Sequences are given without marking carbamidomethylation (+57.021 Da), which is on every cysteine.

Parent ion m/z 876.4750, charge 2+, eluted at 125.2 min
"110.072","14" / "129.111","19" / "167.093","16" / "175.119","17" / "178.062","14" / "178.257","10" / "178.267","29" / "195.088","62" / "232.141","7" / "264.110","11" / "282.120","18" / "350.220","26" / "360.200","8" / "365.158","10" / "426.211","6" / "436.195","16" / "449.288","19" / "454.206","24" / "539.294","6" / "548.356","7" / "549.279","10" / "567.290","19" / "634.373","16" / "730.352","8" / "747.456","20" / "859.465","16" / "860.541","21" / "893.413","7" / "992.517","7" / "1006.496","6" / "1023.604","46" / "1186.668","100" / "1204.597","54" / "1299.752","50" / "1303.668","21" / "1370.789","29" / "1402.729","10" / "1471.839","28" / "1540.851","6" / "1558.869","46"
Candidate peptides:
  VLHVVPDNVSEGALFR - 0.90
Modifications: none
Precursor mass error: -0.7 ppm
Share of listed intensity explained: 20%
Cleavages seen: 5 of 15
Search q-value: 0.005
Protein match: Metal-dependent hydrolase protein (RHE_PE00433, Q2JZW5)
Residues: 61-76
Taxon: Rhizobium etli
Neutral mass: 1750.935 Da
Order taken from the database: V1-H3, P6-D7, N8-F15
Fragment ions:
- Imm-H, 110.072
- y1, 175.119
- b3, 350.220
- b4, 449.288
- b5, 548.356
- y9, 992.517
- y11, 1204.597
- y12, 1303.668
- y13, 1402.729

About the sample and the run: The biological source of the sample is Rhizobium etli CFN 42. enzyme=trypsin. Data were collected with HCD fragmentation on LTQ.